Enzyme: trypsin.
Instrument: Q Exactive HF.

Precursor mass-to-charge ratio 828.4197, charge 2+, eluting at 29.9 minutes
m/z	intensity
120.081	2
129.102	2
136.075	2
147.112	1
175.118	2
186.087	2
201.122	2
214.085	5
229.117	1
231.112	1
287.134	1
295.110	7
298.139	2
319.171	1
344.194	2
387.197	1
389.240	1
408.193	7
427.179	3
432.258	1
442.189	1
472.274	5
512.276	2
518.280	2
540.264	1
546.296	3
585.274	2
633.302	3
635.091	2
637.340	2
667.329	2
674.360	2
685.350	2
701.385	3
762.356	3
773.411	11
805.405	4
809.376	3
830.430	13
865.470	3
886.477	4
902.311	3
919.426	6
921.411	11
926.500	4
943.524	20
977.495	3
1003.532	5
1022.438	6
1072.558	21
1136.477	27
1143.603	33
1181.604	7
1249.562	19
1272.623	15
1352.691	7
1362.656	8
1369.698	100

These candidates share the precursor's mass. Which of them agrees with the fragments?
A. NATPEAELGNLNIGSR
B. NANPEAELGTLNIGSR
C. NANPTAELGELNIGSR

A fits best.

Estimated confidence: 0.99
Peak annotations: 175.12 (y1), 319.17 (y3), 432.26 (y4), 546.30 (y5), 773.41 (y7), 830.43 (y8), 943.52 (y9), 472.27 (y9 2+), 1072.56 (y10), 1143.60 (y11), 1272.62 (y12), 1369.70 (y13), 685.35 (y13 2+), 186.09 (b2), 287.13 (b3), 926.50 (y9-NH3), 1352.69 (y13-NH3), 809.38 (b8-NH3), 298.14 (internal PEA), 427.18 (internal PEAE), 540.26 (internal PEAEL)